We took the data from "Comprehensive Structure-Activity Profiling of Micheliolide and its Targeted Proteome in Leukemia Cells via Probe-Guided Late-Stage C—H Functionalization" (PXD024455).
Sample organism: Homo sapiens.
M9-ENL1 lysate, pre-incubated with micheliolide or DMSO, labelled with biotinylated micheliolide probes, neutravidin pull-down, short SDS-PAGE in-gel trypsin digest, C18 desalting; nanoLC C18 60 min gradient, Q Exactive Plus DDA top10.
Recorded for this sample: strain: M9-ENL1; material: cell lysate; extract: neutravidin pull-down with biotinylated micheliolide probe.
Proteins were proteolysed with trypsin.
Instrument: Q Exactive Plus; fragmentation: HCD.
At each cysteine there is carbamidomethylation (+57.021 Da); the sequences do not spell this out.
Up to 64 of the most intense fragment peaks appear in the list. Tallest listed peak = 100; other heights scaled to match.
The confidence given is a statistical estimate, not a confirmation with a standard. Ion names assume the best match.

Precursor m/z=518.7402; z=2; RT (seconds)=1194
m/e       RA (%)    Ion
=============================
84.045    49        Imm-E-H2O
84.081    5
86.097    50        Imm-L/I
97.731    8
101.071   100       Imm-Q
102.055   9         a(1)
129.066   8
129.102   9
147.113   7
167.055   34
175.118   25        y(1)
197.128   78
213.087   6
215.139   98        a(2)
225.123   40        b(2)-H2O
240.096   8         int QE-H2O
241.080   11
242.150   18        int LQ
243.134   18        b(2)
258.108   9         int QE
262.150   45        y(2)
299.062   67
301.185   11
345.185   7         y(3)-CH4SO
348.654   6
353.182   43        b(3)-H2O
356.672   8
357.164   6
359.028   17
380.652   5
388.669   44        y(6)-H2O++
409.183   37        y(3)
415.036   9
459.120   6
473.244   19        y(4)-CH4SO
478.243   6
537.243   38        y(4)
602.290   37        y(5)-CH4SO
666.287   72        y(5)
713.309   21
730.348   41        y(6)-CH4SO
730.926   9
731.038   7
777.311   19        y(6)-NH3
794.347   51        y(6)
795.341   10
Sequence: ELQEQM[Oxidation]SR
Match confidence: very high
Next best: none
Modifications: oxidation on M6 | Monoisotopic mass: 1035.4655 Da | Error: +0.3 ppm | Bond coverage: 6 of 7 | Species: Homo sapiens | Neutral mass: 1035.466 Da | Residues whose order the peaks leave open: E1-L2